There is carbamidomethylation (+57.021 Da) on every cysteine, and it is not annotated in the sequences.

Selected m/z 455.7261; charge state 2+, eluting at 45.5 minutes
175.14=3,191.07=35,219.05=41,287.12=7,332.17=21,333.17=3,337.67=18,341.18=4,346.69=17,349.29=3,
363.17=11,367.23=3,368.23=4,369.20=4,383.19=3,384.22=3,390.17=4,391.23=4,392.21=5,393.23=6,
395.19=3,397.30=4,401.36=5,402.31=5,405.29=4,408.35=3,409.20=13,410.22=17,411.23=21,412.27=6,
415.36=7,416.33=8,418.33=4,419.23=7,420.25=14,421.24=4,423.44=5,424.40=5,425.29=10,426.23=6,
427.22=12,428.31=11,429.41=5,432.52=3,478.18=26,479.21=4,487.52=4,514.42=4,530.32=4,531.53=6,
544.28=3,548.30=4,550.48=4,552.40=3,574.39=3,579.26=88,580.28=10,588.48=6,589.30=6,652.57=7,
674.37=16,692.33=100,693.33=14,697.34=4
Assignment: AFLTDMGR, confident
PTMs: none
Elemental formula: C39H63N11O12S
Theoretical neutral mass: 909.4378 Da
Precursor mass error: -0.2 ppm
Bonds covered: 6 of 7
Species: Trypanosoma cruzi
Order not shown by the fragments: M6-G7
Explained peaks:
mz,ion
175.14,y1
363.17,y3
478.18,y4
579.26,y5
692.33,y6
346.69,y6++
420.25,y7++
219.05,b2
332.17,b3
548.30,b5
674.37,y6-H2O
337.67,y6-H2O++
411.23,y7-H2O++
530.32,b5-H2O
191.07,a2
479.21,y4 13C
580.28,y5 13C
693.33,y6 13C

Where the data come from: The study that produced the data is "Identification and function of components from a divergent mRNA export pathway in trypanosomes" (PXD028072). The sample comes from Trypanosoma cruzi Dm28c. Recorded for this sample: strain: Dm28c; treatment: pull-down bait TcSub2. The protein sample was treated with trypsin for digestion. Instrument = LTQ Orbitrap XL ETD. Fragments were measured at unit resolution, so match them within 0.5 m/z.